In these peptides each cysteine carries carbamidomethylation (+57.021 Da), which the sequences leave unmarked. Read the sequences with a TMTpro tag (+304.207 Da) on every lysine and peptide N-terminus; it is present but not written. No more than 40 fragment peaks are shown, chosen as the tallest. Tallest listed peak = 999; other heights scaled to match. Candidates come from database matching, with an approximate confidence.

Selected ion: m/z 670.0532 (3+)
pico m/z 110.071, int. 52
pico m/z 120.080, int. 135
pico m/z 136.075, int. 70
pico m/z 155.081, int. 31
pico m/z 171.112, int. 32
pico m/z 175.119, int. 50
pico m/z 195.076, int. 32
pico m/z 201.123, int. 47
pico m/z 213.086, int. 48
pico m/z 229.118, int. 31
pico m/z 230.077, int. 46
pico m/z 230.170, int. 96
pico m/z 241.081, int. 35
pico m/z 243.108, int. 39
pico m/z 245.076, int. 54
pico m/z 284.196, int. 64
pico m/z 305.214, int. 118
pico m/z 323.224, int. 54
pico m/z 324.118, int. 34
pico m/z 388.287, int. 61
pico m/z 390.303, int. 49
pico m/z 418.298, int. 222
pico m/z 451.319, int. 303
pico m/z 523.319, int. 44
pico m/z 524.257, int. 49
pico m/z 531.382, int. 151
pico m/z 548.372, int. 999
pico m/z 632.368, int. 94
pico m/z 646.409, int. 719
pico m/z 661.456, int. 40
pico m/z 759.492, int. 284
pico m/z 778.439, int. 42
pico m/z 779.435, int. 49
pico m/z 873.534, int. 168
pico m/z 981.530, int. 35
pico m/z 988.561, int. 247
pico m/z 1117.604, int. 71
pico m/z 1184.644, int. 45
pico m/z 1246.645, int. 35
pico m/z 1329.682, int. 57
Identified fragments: 451.319: y1+ | 548.372: y2+ | 661.456: y3+ | 418.298: b1+ | 531.382: b2+ | 646.409: b3+ | 759.492: b4+ | 873.534: b5+ | 988.561: b6+ | 1117.604: b7+ | 1246.645: b8+ | 1329.682: b9-H2O+ | 390.303: a1+ | 201.123: internal LD-CO | 229.118: internal LD | 230.077: internal ND | 245.076: internal DE | 305.214: intact tag
Sequence: LLDINDEETLPK - confident, 99%
PTMs: only the fixed ones
Error: -0.4 ppm
Bonds covered: 11 of 11
Protein: Kinesin-like protein KIF23 (Kif23, E9Q5G3)
Organism: Mus musculus
Neutral mass: 2007.138 Da
Order not fixed by the main ion series: none

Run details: Species sampled: Mus musculus. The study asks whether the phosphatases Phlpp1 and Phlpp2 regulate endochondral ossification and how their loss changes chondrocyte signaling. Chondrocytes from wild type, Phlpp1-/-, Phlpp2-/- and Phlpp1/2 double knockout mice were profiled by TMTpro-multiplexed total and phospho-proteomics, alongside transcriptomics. Sample details: material: chondrocytes; extract: total protein (unenriched); fraction: 01. Cleavage enzyme: trypsin. Which instrument? Orbitrap Fusion Lumos.